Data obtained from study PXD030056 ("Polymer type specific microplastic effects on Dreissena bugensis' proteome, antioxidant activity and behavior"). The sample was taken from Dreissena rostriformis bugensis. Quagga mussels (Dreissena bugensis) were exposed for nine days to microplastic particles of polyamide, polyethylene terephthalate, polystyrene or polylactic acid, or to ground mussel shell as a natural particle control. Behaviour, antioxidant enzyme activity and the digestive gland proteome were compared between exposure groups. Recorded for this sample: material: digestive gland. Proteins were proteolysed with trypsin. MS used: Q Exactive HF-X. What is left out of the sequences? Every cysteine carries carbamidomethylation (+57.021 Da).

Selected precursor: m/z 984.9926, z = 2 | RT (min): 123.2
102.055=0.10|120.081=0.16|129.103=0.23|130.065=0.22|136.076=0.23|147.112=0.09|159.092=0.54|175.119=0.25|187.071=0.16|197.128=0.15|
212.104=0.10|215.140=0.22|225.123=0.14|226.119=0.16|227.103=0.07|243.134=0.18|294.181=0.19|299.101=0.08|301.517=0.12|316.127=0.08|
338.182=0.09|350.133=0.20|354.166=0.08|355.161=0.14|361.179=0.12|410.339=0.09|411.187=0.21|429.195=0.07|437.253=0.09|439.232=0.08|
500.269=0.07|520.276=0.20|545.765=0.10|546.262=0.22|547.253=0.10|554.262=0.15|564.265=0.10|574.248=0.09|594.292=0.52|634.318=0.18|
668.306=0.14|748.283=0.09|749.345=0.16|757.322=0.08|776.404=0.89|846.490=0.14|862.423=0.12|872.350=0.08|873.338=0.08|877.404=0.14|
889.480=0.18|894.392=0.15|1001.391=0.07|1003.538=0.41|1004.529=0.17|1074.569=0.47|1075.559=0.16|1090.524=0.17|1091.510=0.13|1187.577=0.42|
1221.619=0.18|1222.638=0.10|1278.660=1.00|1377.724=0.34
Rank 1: ELEGYVGFANLPNQVYR
Match probability: 99%
Modifications: none
Calculated mass: 1967.9741 Da
Precursor error: -1.8 ppm
Bond coverage: 11 of 16
Residues the ladder does not order: E1-L2, E3-G4, G7-F8, P12-Q14
Identified fragments:
1278.660	y11
776.404	y6
1074.569	y9
1003.538	y8
1377.724	y12
175.119	y1
136.076	immonium Y
215.140	a2
411.187	b4-H2O
350.133	EGY internal
243.134	b2
889.480	y7
120.081	immonium F
187.071	EG internal
225.123	b2-H2O
877.404	b8-H2O
212.104	PN internal
102.055	a1
437.253	y3
574.248	b5-H2O
338.182	y2
439.232	NLPN internal
354.166	b3-H2O
429.195	b4
Probably mixed in: KPDDWDDEM(ox)DGEWEPPMIDNPEFK [z=3] - y1 147.112, y2 294.181, y4 520.276, y5 634.318, y6 749.345, b8 1001.391, y9 1090.524, y10 1187.577